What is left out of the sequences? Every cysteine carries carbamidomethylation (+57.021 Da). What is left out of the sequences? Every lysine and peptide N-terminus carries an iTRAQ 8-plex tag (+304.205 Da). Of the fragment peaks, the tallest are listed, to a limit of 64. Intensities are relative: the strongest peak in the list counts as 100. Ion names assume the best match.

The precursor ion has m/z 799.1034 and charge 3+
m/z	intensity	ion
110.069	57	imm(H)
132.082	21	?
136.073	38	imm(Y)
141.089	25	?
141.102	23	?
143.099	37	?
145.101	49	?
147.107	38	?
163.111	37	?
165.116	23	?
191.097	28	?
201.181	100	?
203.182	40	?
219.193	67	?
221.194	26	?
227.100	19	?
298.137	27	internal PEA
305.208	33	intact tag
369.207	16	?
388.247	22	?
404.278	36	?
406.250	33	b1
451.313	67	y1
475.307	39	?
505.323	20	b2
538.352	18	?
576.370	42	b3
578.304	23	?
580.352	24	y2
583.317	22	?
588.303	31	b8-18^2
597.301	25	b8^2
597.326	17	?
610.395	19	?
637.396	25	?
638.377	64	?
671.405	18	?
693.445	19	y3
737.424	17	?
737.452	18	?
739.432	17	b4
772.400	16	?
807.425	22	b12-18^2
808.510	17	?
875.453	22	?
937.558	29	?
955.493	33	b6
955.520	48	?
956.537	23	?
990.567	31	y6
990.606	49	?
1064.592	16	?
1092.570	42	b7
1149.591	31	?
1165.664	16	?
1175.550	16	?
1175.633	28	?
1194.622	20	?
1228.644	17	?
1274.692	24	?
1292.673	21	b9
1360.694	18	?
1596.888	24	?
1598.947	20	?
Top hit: TVAYTN[Deamidated]HTVLPEALEK, probability 98%
Formula: C94[13C]14H175N25[15N]2O33; Explained intensity: 31%; Cleavages seen: 12 of 15

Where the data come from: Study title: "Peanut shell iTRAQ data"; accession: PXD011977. The sample was obtained from Arachis hypogaea. Conditions of this sample: run type: fraction series; material: shell; extract: high-pH reversed-phase peptide fraction; itraq channels: mixed treatment conditions. For digestion, trypsin was used. The instrument used was TripleTOF 5600.